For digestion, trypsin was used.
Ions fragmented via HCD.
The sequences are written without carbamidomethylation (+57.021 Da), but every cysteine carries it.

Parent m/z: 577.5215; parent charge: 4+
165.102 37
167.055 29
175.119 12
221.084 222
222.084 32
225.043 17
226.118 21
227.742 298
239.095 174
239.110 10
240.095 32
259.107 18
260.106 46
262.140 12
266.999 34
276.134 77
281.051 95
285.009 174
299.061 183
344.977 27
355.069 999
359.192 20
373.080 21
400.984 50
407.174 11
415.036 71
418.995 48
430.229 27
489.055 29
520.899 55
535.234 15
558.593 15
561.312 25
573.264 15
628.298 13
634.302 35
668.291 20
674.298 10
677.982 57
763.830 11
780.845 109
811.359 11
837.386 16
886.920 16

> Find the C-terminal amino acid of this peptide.
It is lysine (K).

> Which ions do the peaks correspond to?
- y2, 262.140
- y3, 359.192
- y4, 430.229
- y6, 674.298
- y7, 811.359
- y12++, 668.291
- y14++, 780.845
- y14+++, 520.899
- y15++, 837.386
- y15+++, 558.593
- y16++, 886.920
- y18+++, 677.982
- b2, 276.134
- b3, 407.174
- b4, 535.234
- b5, 634.302
- b2-NH3, 259.107
- prec-NH3++++, 573.264

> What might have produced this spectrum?
#1 FQMQVLPQCGHAVHEDAPDK (prob. 99%)

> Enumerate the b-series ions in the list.
b2, b3, b4 and b5.